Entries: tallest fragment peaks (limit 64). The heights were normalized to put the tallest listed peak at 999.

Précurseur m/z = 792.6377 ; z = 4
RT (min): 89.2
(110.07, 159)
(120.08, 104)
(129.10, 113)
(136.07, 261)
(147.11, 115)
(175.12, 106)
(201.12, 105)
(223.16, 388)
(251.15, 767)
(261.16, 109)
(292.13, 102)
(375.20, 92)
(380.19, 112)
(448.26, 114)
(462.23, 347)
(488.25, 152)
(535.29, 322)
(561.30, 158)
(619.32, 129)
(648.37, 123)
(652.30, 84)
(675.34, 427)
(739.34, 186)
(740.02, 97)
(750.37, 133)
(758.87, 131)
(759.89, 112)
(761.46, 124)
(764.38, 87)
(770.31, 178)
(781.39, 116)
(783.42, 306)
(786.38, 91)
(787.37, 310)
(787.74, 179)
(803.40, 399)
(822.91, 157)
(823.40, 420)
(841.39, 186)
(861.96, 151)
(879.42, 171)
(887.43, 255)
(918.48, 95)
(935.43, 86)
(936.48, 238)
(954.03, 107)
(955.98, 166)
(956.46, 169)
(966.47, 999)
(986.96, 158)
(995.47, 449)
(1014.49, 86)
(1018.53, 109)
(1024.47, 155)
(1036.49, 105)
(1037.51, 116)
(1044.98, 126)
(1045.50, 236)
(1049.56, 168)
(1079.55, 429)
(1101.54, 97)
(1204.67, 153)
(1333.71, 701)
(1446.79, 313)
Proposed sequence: ESYVDKHPVVTFNQETDVIYQNVSAER (secure)
Molecular formula: C139H211N37O48; Error: +0.3 ppm; Bond coverage: 13 of 26; Observed mass: 3166.522 Da; Residues whose order the peaks leave open: E1-P8, V9-N13, T16-D17, A25-E26
Labelled peaks:
(110.07, 159) (immonium H)
(120.08, 104) (immonium F)
(129.10, 113) (?)
(136.07, 261) (immonium Y)
(147.11, 115) (?)
(175.12, 106) (y1)
(201.12, 105) (internal VT)
(223.16, 388) (?)
(251.15, 767) (?)
(261.16, 109) (?)
(292.13, 102) (internal YQ)
(375.20, 92) (y3)
(380.19, 112) (?)
(448.26, 114) (?)
(462.23, 347) (y4)
(488.25, 152) (?)
(535.29, 322) (?)
(561.30, 158) (y5)
(619.32, 129) (b11-H2O^2)
(648.37, 123) (?)
(652.30, 84) (?)
(675.34, 427) (y6)
(739.34, 186) (?)
(740.02, 97) (?)
(750.37, 133) (b13-NH3^2)
(758.87, 131) (b13^2)
(759.89, 112) (?)
(761.46, 124) (?)
(764.38, 87) (?)
(770.31, 178) (?)
(781.39, 116) (?)
(783.42, 306) (?)
(786.38, 91) (y7-NH3)
(787.37, 310) (?)
(787.74, 179) (?)
(803.40, 399) (y7)
(822.91, 157) (b14^2)
(823.40, 420) (?)
(841.39, 186) (b7-H2O)
(861.96, 151) (?)
(879.42, 171) (?)
(887.43, 255) (b15^2)
(918.48, 95) (?)
(935.43, 86) (?)
(936.48, 238) (?)
(954.03, 107) (?)
(955.98, 166) (?)
(956.46, 169) (b8)
(966.47, 999) (y8)
(986.96, 158) (b17-NH3^2)
(995.47, 449) (b17^2)
(1014.49, 86) (?)
(1018.53, 109) (?)
(1024.47, 155) (?)
(1036.49, 105) (b18-NH3^2)
(1037.51, 116) (b9-H2O)
(1044.98, 126) (?)
(1045.50, 236) (?)
(1049.56, 168) (?)
(1079.55, 429) (y9)
(1101.54, 97) (b19^2)
(1204.67, 153) (?)
(1333.71, 701) (?)
(1446.79, 313) (?)

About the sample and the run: Proteins were proteolysed with trypsin. Precursors were fragmented using HCD.